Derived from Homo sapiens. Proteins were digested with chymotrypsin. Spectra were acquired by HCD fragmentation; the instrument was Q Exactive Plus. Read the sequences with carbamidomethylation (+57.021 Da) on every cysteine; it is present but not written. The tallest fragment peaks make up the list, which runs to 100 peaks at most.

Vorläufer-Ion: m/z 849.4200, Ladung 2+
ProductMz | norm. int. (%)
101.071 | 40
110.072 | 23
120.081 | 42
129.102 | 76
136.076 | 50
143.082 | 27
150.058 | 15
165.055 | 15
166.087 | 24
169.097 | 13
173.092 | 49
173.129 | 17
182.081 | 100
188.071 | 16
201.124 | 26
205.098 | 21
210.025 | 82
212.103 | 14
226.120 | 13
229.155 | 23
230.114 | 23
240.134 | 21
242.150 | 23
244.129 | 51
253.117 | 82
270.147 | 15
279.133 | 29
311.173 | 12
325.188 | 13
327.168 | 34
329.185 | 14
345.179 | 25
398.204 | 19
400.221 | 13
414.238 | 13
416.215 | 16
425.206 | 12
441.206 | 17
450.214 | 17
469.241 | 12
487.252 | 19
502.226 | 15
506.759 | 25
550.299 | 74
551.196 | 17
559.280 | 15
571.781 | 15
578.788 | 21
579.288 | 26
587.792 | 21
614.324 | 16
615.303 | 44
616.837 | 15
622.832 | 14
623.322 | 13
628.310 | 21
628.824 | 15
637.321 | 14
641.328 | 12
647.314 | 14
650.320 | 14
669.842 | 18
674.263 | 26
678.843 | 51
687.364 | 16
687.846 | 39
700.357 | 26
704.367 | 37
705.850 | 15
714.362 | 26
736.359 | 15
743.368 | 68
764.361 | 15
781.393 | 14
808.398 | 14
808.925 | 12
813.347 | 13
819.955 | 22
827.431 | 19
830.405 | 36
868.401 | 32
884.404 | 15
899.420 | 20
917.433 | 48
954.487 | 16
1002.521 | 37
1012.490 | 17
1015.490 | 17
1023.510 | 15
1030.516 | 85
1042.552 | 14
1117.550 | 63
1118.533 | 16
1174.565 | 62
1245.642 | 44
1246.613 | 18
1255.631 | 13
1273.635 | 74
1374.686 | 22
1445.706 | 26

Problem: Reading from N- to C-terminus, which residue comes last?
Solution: Residue: tyrosine (Y).

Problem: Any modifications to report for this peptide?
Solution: No modification to report.

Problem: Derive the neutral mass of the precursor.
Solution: That works out to 1696.825 Da: (m/z − 1.00728) × 2.

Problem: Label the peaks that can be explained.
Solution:
* 101.07 = imm Q
* 136.08 = imm Y
* 143.08 = internal AA
* 173.09 = internal TA
* 173.13 = internal SI-CO
* 182.08 = y_1
* 201.12 = internal SI
* 226.12 = internal SGV-H2O
* 242.15 = internal IQ
* 244.13 = internal SGV
* 253.12 = y_2
* 345.18 = internal SISG
* 416.22 = internal IQSS
* 425.21 = y_4
* 450.21 = b_8-H2O++
* 502.23 = b_4
* 506.76 = b_9-H2O++
* 559.28 = b_10++
* 578.79 = b_11-H2O++
* 579.29 = b_11-H2O++ 13C
* 587.79 = b_11++
* 615.30 = b_5
* 628.31 = b_12-H2O++
* 637.32 = b_12++
* 650.32 = y_7-H2O
* 678.84 = b_13-H2O++
* 687.85 = b_13++
* 714.36 = b_14-H2O++
* 743.37 = b_6
* 830.41 = b_7
* 899.42 = b_8-H2O
* 917.43 = b_8
* 1002.52 = a_9
* 1012.49 = b_9-H2O
* 1030.52 = b_9
* 1117.55 = b_10
* 1174.57 = b_11
* 1245.64 = a_12
* 1255.63 = b_12-H2O
* 1273.64 = b_12
* 1374.69 = b_13
* 1445.71 = b_14

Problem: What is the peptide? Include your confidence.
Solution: SREEIQSSISGVTAAY (prob. 0.99)

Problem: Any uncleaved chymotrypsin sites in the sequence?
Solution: Zero.

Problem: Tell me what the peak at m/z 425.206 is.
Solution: m/z 425.206: y_4, the last 4 residues (TAAY), charge 1+.

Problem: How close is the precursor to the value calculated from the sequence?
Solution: Calculated m/z 849.4207 implies an error of -0.8 ppm.

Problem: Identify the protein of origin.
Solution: Ras GTPase-activating-like protein IQGAP1 (IQGAP1, P46940), residues 721 to 736.